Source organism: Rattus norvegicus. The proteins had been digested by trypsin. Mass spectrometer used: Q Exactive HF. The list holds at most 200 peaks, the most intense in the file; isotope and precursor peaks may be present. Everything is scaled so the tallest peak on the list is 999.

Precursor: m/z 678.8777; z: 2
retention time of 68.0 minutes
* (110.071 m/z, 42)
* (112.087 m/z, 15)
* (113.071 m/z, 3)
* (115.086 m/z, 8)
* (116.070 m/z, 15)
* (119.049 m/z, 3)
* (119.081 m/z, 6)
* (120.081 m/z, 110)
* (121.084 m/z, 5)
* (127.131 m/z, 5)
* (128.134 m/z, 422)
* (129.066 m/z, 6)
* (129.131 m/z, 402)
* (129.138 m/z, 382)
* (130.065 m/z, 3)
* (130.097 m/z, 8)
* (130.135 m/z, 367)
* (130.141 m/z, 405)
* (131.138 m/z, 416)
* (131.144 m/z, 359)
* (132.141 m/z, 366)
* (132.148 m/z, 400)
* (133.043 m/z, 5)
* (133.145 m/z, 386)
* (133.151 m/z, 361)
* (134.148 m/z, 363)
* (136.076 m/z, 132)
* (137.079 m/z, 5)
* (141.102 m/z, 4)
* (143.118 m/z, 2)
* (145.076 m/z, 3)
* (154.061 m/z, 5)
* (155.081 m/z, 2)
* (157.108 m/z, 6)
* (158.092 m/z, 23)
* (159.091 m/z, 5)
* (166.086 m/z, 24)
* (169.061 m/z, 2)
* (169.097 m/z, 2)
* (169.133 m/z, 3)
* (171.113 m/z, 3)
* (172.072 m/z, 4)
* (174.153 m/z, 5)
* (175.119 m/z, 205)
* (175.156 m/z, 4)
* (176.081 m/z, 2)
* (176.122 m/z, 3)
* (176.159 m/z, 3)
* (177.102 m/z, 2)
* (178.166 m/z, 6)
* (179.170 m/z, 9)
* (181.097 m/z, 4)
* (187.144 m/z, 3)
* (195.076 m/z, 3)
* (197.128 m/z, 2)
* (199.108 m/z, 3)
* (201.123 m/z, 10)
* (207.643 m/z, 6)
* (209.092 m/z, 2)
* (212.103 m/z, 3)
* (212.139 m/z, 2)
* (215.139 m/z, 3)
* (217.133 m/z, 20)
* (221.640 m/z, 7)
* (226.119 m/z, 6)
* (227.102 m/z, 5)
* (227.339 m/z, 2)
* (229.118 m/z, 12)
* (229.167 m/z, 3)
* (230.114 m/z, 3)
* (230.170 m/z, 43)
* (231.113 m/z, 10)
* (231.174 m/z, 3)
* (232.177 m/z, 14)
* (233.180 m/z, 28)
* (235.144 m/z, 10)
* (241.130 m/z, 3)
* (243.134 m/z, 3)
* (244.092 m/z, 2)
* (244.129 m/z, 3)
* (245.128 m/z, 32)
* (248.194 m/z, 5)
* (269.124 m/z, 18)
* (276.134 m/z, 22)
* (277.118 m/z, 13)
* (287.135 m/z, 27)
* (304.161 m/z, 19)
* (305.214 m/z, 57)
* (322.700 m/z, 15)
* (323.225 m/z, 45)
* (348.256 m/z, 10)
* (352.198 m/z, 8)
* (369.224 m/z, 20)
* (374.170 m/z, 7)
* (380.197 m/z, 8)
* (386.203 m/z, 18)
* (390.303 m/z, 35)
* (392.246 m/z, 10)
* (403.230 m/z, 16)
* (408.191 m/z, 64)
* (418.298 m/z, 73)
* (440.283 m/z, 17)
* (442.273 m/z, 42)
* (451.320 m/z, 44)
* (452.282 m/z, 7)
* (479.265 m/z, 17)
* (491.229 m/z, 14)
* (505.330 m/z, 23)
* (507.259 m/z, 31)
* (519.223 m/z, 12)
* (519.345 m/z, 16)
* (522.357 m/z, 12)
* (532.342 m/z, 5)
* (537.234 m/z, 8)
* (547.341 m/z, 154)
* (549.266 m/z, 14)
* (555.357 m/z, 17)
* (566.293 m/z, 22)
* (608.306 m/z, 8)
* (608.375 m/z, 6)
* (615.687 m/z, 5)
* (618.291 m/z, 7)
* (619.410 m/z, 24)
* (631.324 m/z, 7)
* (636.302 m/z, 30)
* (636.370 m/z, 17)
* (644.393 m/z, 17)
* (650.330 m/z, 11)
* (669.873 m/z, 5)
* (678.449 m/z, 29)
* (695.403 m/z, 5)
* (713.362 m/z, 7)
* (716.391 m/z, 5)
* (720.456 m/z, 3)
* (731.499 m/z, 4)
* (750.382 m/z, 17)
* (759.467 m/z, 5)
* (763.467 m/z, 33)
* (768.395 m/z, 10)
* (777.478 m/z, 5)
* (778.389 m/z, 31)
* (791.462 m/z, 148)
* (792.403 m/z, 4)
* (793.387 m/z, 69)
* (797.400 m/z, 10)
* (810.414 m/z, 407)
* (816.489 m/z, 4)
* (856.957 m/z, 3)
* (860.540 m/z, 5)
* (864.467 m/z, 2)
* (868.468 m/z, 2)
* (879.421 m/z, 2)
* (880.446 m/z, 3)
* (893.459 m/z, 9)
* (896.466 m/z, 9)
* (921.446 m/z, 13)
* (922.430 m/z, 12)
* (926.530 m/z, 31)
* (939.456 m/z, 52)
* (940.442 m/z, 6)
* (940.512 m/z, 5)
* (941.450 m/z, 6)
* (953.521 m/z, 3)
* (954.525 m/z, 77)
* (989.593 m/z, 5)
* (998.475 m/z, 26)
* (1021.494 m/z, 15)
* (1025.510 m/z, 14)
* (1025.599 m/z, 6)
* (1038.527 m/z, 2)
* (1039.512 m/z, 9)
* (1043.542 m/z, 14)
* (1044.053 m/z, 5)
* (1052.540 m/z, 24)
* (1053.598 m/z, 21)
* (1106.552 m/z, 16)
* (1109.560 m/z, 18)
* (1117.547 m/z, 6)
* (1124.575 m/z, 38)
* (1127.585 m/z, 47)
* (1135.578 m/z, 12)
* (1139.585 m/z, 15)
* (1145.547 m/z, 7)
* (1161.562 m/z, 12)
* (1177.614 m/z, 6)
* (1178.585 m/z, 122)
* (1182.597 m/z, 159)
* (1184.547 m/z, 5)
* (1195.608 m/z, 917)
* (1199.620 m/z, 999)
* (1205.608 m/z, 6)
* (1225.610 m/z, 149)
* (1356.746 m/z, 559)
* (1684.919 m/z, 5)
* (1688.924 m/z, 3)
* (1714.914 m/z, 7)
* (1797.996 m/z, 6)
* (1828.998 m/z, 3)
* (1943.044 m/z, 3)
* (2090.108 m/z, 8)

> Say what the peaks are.
- 175.12: y1
- 304.16: y2
- 403.23: y3
- 566.29: y4
- 713.36: y5
- 810.41: y6
- 939.46: y7
- 418.30: b1
- 547.34: b2
- 644.39: b3
- 791.46: b4
- 954.53: b5
- 1053.60: b6
- 157.11: y1-H2O
- 158.09: y1-NH3
- 287.14: y2-NH3
- 386.20: y3-NH3
- 549.27: y4-NH3
- 792.40: y6-H2O
- 793.39: y6-NH3
- 921.45: y7-H2O
- 922.43: y7-NH3
- 390.30: a1
- 519.35: a2
- 763.47: a4
- 926.53: a5
- 1025.60: a6
- 669.87: parent-H2O++
- 1356.75: parent
- 374.17: int. EPF
- 408.19: int. PFY
- 507.26: int. PFYV
- 537.23: int. EPFY
- 636.30: int. PFYVE
- 112.09: R-NH3 immonium
- 120.08: F immonium
- 136.08: Y immonium
- 305.21: cleaved tag
- 127.13: tag reporter
- 128.13: tag reporter
- 129.13: tag reporter
- 129.14: tag reporter
- 130.14: tag reporter
- 130.14: tag reporter
- 131.14: tag reporter
- 131.14: tag reporter
- 132.14: tag reporter
- 132.15: tag reporter
- 133.15: tag reporter
- 133.15: tag reporter
- 134.15: tag reporter
- 121.08: F immonium isotope
- 137.08: Y immonium isotope
- 176.12: y1 isotope

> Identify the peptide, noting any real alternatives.
- [TMTpro]-LEPFYVER - 0.99

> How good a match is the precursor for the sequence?
-0.1 ppm, based on a calculated m/z of 678.8778.

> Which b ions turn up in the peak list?
b1, b2, b3, b4, b5 and b6.

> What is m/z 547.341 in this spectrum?
That's b2 at m/z 547.341, in other words the first 2 residues (LE), charge 1+.